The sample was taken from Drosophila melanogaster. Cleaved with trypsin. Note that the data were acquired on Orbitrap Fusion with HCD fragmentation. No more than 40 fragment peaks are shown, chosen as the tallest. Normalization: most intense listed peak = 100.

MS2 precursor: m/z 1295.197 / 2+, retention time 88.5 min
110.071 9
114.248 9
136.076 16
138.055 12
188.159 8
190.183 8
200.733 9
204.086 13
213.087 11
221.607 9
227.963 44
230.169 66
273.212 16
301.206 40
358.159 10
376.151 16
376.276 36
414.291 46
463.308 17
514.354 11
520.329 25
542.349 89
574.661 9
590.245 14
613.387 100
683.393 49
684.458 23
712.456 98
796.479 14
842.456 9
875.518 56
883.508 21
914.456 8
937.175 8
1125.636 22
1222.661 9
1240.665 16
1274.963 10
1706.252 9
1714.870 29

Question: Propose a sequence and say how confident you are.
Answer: [TMT6plex]-ALQAVYPDYVDELSLYGSK[TMT6plex]
Match probability: 0.99
Other contenders: none found

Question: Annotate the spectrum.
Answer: imm Y (136.076), int PD (213.087), cleaved tag (230.169), a1 (273.212), b1 (301.206), int DEL (358.159), int YPD (376.151), y1 (376.276), b2 (414.291), y2 (463.308), a3 (514.354), y3 (520.329), b3 (542.349), int PDYVD (590.245), b4 (613.387), y4 (683.393), a5 (684.458), b5 (712.456), y5 (796.479), b6 (875.518), y6 (883.508), y8 (1125.636), y9-H2O (1222.661), y9 (1240.665), y13 (1714.870)

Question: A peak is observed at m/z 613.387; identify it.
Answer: That peak, m/z 613.387, is b4: the first 4 residues (ALQA), charge 1+.

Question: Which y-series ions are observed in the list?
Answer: y1, y2, y3, y4, y5, y6, y8, y9 and y13.